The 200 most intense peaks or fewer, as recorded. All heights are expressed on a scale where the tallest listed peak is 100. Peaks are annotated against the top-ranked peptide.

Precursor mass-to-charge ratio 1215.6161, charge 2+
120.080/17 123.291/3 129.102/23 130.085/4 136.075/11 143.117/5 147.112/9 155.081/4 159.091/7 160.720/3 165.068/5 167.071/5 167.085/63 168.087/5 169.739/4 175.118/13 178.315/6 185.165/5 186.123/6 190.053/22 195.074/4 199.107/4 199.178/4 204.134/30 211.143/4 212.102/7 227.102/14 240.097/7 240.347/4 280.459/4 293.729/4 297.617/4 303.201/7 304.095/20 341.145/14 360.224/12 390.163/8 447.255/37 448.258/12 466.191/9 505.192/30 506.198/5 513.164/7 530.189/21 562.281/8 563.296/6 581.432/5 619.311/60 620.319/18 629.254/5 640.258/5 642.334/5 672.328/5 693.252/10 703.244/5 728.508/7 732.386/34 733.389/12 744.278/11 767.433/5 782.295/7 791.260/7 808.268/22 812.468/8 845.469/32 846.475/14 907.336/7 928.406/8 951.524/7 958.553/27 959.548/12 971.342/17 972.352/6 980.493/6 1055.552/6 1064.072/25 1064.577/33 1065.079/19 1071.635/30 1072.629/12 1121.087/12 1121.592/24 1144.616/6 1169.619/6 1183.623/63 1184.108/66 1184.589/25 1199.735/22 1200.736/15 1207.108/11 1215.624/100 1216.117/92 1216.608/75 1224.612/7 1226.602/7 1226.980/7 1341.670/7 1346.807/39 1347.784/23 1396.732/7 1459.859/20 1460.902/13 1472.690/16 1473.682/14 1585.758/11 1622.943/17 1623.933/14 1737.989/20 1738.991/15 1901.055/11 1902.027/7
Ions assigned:
120.08 imm. F
129.10 y1-H2O
130.09 y1-NH3
136.08 imm. Y
147.11 y1
186.12 y2-H2O
190.05 b1
199.11 internal PE-CO
204.13 y2
212.10 internal NP
227.10 internal PE
240.10 b2-CH4SO
303.20 y3
304.10 b2
341.15 internal NPE
360.22 y4
390.16 internal PEY
447.26 y5
448.26 y5 isotope
466.19 b4-CH4SO
505.19 internal PEYD
506.20 internal PEYD isotope
513.16 b4-NH3
530.19 b4
562.28 y6
619.31 y7
620.32 y7 isotope
629.25 b5-CH4SO
693.25 b5
732.39 y8
733.39 y8 isotope
744.28 b6-CH4SO
791.26 b6-NH3
808.27 b6
845.47 y9
846.48 y9 isotope
958.55 y10
959.55 y10 isotope
971.34 b7
972.35 b7 isotope
1055.55 y19-NH3++
1064.07 y19++
1064.58 y19++ isotope
1065.08 y19++ 2nd isotope
1071.64 y11
1072.63 y11 isotope
1121.09 y20++
1121.59 y20++ isotope
1199.74 y12
1200.74 y12 isotope
1207.11 p-NH3++
1346.81 y13
1472.69 b11
1473.68 b11 isotope
1585.76 b12
1622.94 y15
1623.93 y15 isotope
1737.99 y16
1738.99 y16 isotope
1901.06 y17
Interpretation: [Acetyl]-M[Oxidation]NPEYDYLFKLLLIGDSGVGK
Confidence: 0.99
Elemental formula: C112H172N24O34S | Error: -0.5 ppm | Order not shown by the fragments: P3-E4

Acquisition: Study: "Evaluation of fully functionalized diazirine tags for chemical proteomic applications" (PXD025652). The material is from Homo sapiens. Digestion: trypsin. Note that the data were acquired on Orbitrap Fusion Lumos with HCD fragmentation.